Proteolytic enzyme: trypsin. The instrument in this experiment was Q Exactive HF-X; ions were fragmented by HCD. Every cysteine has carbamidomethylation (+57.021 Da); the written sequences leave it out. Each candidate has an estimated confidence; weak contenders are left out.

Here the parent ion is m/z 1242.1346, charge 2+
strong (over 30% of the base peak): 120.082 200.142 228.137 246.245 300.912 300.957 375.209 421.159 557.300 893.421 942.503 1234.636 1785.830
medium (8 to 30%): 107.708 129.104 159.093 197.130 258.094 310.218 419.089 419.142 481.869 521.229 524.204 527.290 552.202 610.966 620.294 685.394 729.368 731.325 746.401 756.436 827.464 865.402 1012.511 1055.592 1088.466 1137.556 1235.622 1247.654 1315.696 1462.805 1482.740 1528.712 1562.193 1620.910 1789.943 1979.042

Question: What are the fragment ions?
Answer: {"557.300": "y5", "685.394": "y6 +K", "756.436": "y7 +A", "827.464": "y8 +A", "942.503": "y9 +D", "1055.592": "y10 +L", "1462.805": "y13 +FFI", "1620.910": "y15 +AS", "228.137": "b2 +NI", "375.209": "b3 +F", "620.294": "b5 +MN", "1012.511": "b18++", "731.325": "b6-NH3", "200.142": "a2", "310.218": "int. PVL", "521.229": "int. FMNQ", "120.082": "immonium F"}

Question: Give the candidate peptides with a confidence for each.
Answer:
  NIFMNQDASFFILDAAKPVLND, probability 0.99

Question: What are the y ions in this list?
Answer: y5, y6, y7, y8, y9, y10, y13 and y15.

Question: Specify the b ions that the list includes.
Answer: b2, b3, b5 and b18.

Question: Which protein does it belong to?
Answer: Methyltransferase domain-containing protein (RAK27_00690, A0AAW9K066, Carnobacterium maltaromaticum), residues 184 to 205.

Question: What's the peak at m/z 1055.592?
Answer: It is y10 at m/z 1055.592: the last 10 residues (LDAAKPVLND), charge 1+.